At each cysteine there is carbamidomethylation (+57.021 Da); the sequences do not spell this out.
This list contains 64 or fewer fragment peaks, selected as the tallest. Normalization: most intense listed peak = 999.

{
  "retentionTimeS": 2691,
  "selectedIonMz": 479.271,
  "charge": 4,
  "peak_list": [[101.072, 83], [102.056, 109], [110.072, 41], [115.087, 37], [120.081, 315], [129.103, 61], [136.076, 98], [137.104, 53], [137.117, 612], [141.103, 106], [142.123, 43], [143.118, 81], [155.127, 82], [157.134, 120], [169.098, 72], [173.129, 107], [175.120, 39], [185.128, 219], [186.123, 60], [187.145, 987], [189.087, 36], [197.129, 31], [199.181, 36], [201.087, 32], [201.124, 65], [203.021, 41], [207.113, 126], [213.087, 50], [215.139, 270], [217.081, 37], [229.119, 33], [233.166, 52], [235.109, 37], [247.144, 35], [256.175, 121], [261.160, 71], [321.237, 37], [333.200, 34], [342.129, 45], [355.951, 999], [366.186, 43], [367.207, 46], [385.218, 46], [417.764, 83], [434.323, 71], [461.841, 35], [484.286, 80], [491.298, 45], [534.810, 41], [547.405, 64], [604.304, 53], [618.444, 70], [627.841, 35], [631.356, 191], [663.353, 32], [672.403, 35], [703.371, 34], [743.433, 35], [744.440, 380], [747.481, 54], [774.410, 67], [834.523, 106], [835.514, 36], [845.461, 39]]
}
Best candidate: VK(+8.01)PAPDETSFSEALLK(+8.01)R(+10.01), probability 98%
Monoisotopic mass: 1913.0468 Da | Matched intensity: 17% | Backbone bonds with an ion: 9 of 16 | Source protein: Interleukin enhancer-binding factor 2 (ILF2, Q12905) | Position in protein: 44-60 | Observed mass: 1913.055 Da
Peak annotations: 185.128 -> y1, 321.237 -> y2, 434.323 -> y3, 547.405 -> y4, 618.444 -> y5, 747.481 -> y6, 834.523 -> y7, 417.764 -> y7(2+), 491.298 -> y8(2+), 534.810 -> y9(2+), 102.056 -> imm. E, 120.081 -> imm. F

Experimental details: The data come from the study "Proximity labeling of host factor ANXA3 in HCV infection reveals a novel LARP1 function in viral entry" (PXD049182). Sample details: organism: Homo sapiens; hepatitis C virus; strain: Huh7.5; material: cell lysate streptavidin pull-down; extract: biotinylated proteins, streptavidin enrichment, in-gel trypsin digest. Proteolysis was carried out with trypsin. Instrument = Q Exactive; fragmentation = HCD.